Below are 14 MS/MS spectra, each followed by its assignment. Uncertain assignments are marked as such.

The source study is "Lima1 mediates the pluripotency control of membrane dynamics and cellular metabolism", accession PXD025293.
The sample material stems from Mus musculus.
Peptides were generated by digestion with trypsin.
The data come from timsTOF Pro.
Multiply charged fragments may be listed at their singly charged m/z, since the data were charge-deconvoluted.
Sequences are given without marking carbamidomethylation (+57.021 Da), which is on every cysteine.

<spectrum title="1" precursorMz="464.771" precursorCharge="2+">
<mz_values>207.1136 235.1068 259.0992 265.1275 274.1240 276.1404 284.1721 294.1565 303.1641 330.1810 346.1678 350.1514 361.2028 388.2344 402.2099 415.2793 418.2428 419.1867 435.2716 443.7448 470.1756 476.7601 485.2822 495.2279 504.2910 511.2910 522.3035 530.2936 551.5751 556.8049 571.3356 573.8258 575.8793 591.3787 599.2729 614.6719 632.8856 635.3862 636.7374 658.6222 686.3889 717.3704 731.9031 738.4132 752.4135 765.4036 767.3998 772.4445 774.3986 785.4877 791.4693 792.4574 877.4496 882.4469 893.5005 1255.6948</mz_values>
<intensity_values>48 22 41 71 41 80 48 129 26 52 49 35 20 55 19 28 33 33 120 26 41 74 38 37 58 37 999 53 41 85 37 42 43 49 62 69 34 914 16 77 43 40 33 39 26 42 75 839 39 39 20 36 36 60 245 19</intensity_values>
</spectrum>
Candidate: no peptide assigned

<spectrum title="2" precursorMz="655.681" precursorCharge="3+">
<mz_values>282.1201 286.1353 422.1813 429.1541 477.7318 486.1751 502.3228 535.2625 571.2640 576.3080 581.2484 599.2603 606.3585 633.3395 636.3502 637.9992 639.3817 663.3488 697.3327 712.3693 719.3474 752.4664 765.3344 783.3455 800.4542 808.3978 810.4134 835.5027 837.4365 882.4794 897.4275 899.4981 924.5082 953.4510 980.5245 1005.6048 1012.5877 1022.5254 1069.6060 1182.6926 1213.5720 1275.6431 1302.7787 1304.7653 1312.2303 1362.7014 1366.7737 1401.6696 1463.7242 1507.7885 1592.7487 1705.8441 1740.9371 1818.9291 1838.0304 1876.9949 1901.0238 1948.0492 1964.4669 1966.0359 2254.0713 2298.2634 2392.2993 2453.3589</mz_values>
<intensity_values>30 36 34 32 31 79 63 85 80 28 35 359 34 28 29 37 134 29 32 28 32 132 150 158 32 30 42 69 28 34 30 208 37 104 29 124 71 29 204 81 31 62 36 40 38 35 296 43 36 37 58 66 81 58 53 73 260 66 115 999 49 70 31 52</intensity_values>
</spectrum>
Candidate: no peptide assigned

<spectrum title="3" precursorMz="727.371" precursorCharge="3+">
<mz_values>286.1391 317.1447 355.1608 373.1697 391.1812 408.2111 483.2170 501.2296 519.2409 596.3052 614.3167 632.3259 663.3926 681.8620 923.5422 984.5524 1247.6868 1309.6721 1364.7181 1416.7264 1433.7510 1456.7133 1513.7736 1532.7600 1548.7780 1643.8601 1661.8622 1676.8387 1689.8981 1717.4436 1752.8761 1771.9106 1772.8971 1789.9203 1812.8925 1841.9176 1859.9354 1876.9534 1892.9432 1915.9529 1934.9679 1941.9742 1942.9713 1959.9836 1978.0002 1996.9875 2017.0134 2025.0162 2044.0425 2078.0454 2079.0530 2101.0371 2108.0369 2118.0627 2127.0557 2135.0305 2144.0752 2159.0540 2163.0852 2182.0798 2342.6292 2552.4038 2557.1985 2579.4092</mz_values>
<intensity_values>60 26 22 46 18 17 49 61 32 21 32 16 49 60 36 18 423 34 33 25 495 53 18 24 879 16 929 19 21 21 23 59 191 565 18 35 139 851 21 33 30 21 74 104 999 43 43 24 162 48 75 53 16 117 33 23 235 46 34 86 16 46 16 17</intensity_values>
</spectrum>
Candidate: not identified

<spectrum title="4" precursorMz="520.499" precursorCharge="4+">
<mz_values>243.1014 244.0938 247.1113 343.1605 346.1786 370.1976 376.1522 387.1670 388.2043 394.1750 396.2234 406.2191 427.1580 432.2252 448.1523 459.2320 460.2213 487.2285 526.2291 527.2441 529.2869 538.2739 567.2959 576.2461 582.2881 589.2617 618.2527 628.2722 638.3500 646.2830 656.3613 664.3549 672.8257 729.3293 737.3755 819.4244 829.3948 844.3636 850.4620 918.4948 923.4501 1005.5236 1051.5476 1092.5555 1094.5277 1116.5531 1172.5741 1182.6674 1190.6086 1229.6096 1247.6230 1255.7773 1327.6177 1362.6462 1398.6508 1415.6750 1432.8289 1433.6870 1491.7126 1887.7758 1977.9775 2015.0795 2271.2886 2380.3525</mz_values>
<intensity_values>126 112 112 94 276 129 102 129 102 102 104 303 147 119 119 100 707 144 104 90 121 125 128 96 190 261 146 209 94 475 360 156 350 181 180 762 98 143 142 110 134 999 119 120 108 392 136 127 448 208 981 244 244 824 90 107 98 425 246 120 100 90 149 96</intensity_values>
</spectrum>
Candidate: unassigned

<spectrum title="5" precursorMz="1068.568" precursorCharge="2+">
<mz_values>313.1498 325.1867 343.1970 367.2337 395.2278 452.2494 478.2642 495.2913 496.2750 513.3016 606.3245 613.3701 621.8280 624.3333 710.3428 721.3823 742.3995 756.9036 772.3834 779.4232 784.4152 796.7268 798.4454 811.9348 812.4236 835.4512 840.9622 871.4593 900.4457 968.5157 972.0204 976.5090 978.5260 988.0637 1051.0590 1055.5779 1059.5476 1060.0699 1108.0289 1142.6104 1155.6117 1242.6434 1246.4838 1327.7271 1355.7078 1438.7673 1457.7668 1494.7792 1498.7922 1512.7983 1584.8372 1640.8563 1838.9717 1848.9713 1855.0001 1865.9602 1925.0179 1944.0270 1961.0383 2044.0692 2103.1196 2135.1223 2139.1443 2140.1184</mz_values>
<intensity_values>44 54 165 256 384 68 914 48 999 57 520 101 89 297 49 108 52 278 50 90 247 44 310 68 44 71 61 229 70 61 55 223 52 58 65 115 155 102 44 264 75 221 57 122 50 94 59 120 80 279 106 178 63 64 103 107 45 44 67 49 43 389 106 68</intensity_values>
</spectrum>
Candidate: unassigned

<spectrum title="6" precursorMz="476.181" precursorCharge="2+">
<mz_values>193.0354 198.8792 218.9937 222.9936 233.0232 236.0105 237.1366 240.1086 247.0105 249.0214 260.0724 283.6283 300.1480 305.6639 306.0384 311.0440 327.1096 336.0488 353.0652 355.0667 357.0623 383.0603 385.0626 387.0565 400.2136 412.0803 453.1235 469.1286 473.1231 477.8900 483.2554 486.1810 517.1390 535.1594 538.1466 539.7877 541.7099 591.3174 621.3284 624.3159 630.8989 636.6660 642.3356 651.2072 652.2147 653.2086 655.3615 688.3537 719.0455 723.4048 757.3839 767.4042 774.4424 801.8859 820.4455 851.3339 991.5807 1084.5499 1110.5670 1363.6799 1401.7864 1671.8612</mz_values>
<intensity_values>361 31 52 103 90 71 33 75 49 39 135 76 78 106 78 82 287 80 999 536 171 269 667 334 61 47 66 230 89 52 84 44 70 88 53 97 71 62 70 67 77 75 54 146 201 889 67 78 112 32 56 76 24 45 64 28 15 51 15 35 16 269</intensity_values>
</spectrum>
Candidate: not identified

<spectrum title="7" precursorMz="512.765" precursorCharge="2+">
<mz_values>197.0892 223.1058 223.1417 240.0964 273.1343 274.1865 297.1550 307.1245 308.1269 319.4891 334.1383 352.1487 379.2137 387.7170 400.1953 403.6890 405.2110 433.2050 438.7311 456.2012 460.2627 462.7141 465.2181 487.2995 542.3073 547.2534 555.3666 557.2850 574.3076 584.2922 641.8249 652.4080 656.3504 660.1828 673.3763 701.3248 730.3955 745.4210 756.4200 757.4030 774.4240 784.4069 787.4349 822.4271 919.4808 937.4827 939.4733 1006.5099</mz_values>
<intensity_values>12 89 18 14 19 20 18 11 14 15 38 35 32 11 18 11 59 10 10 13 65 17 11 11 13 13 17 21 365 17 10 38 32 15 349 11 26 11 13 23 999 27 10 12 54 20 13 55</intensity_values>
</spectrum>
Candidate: SYTLNVEAK
Estimated confidence: 0.30
Peak assignments: 774.42 (y7) | 673.38 (y6) | 223.11 (a2) | 919.48 (y8-18) | 334.14 (b3-18) | 352.15 (b3) | 656.35 (y6-17) | 757.40 (y7-17) | 937.48 (y8) | 756.42 (y7-18) | 387.72 (y7(2+))

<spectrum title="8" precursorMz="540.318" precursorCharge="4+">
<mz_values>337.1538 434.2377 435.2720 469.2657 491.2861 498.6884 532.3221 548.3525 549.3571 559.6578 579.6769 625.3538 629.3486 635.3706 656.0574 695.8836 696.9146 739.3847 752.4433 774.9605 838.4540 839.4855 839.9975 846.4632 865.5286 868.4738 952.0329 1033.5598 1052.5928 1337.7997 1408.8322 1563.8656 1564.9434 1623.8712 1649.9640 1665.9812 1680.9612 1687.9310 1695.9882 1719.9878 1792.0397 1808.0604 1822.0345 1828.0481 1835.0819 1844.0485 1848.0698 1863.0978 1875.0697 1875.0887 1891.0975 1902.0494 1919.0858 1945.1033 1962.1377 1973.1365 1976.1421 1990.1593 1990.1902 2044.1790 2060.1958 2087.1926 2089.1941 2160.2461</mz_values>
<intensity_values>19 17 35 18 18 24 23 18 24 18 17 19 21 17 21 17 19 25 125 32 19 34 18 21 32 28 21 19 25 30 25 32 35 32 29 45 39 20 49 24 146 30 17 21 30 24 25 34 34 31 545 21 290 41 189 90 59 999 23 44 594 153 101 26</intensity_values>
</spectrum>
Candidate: none found

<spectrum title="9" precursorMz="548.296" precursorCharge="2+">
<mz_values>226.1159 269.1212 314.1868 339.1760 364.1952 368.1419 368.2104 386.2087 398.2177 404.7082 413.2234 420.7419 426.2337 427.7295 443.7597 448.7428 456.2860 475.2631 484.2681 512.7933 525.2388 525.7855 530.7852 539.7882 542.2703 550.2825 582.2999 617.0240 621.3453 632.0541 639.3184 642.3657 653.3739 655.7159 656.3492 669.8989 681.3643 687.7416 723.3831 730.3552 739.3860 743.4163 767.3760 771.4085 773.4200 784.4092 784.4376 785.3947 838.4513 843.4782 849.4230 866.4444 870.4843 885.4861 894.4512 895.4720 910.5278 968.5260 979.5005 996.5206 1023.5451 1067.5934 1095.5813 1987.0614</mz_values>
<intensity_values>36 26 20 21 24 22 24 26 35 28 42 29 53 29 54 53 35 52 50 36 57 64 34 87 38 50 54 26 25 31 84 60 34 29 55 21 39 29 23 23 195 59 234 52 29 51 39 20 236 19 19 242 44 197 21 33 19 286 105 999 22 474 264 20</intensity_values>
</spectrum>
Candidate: no peptide assigned

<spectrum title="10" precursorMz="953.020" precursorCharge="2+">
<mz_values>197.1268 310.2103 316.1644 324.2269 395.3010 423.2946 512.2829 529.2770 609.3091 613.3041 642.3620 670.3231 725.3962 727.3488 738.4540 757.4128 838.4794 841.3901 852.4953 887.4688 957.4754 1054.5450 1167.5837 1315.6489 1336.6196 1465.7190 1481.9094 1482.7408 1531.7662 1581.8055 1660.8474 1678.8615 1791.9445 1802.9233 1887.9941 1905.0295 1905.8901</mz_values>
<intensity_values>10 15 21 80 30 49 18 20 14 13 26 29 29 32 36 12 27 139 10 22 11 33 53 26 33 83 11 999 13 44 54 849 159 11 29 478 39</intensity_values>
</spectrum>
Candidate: LIPHPQPSM(ox)LSLEGNKK
Estimated confidence: 0.40
Peak assignments: 1678.86 (y15) | 1905.03 (p) | 1791.94 (y16) | 324.23 (b3) | 1660.85 (y15-18) | 1581.81 (y14) | 670.32 (internal PQPSM(ox)L) | 887.47 (y16-18(2+)) | 757.41 (y7-18)

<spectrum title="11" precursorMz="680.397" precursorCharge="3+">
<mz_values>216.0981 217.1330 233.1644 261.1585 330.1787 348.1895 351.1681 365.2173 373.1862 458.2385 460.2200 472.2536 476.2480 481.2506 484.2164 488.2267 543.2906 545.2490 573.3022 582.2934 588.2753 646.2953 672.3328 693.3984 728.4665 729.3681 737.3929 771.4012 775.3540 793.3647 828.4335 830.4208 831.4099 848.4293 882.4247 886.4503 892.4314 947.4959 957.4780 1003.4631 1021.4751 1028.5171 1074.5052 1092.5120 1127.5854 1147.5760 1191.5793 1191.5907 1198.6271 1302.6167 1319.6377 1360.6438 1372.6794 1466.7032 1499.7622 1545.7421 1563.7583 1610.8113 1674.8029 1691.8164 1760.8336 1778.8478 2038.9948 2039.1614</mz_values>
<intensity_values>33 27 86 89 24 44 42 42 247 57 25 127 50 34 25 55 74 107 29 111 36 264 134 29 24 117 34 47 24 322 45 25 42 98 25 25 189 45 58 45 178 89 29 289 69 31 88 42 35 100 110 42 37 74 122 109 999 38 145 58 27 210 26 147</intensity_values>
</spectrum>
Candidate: LGAEHLQHLQAILVLDLR
Estimated confidence: 0.60
Peak assignments: 1127.59 (b10) | 1198.63 (b11) | 886.45 (b8) | 728.47 (y6)

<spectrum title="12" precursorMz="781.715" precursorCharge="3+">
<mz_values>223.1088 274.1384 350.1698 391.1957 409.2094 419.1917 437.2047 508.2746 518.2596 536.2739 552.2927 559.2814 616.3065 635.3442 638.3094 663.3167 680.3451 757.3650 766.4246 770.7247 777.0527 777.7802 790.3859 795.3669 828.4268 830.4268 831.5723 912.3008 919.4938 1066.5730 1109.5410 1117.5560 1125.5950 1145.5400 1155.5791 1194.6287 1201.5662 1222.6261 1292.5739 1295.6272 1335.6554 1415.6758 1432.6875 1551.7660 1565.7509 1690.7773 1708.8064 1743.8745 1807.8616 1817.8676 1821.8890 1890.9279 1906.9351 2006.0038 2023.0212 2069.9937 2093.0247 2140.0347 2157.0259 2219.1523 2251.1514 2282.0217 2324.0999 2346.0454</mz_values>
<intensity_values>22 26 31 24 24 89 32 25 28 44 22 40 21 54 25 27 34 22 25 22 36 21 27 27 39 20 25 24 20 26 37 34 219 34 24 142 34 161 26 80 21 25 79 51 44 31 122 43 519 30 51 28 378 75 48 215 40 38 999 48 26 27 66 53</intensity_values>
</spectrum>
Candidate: SVSYVVEFHPLTGDITM(ox)EFR
Estimated confidence: 0.99
Peak assignments: 2157.03 (y18) | 1807.86 (y15) | 1906.94 (y16) | 2069.99 (y17) | 1708.81 (y14) | 419.19 (b4-18) | 1295.63 (y11) | 1432.69 (y12) | 2006.00 (y17-64) | 635.34 (b6) | 536.27 (b5) | 1743.87 (y15-64) | 2093.02 (y18-64) | 2140.03 (y18-17) | 680.35 (b12(2+)) | 1145.54 (b10) | 437.20 (b4) | 1690.78 (y14-18) | 350.17 (internal VSY) | 518.26 (b5-18) | 795.37 (y6-17) | 790.39 (y13(2+)) | 274.14 (b3) | 1415.68 (y12-17) | 508.27 (a5) | 409.21 (a4) | 757.37 (b14-18(2+))

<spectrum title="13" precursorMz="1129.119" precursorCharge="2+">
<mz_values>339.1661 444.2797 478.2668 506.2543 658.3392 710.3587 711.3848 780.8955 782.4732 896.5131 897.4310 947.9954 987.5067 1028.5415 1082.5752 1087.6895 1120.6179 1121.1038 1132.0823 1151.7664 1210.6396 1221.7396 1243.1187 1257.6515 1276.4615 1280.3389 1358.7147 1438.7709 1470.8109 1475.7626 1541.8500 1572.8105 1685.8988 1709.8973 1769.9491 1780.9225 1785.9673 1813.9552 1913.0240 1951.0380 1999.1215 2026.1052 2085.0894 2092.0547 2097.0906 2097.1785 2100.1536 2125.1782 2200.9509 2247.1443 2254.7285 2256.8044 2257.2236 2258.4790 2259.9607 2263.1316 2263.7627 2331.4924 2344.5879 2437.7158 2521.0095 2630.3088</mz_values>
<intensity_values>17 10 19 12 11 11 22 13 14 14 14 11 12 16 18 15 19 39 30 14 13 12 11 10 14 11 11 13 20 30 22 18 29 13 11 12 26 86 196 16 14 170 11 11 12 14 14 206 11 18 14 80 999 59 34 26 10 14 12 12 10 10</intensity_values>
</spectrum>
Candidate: no peptide assigned

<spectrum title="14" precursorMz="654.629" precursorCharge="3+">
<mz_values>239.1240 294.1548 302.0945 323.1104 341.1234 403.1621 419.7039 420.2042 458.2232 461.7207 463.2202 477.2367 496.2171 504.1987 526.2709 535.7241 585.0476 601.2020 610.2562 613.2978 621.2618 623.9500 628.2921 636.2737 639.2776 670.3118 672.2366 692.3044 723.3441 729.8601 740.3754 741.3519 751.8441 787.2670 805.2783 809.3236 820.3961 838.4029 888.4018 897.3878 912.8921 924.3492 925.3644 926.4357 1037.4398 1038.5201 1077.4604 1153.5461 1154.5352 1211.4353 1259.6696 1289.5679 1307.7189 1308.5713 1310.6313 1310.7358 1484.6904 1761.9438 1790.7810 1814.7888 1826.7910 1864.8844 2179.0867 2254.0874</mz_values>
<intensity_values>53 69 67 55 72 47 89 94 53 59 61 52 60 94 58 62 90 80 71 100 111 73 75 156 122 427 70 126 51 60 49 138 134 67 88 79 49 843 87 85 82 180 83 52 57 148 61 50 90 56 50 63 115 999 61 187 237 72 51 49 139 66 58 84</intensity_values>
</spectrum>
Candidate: unassigned